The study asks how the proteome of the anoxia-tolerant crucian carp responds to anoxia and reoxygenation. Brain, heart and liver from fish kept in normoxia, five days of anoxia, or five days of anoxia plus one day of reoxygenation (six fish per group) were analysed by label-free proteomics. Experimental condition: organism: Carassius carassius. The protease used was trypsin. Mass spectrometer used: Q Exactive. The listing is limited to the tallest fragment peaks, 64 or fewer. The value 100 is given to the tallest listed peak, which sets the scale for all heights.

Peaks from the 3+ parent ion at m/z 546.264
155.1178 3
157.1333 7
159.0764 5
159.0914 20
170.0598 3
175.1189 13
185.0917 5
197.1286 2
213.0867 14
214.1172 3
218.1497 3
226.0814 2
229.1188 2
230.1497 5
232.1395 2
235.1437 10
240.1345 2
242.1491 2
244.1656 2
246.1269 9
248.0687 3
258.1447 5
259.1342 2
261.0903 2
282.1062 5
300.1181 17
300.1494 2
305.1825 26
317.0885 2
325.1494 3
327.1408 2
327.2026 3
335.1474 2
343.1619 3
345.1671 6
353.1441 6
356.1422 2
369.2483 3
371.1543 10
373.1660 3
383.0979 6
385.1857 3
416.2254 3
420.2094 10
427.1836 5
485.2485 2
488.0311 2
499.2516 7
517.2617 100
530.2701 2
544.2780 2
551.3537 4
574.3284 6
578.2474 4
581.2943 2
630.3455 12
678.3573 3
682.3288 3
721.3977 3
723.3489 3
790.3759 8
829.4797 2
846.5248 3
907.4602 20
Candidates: {"TKWWASSC(cam)IPDSAK": 0.99}
Mods: carbamidomethylation on C8
Elemental formula: C73H109N19O22S
Calculated mass: 1635.7715 Da
Intensity explained: 59%
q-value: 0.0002
Marked peaks: y2 = 218.1497, y3 = 305.1825, y4 = 420.2094, y5 = 517.2617, y5 2+ = 259.1342, y6 = 630.3455, y7 = 790.3759, b2 = 230.1497, b3 = 416.2254, y5-H2O = 499.2516, int(AS) = 159.0764, int(PD-CO) = 185.0917, int(PD) = 213.0867, int(SC(cam)) = 248.0687, int(PDS-H2O) = 282.1062, int(PDS) = 300.1181, int(PDSA) = 371.1543, int(WW) = 373.1660, imm(W) = 159.0914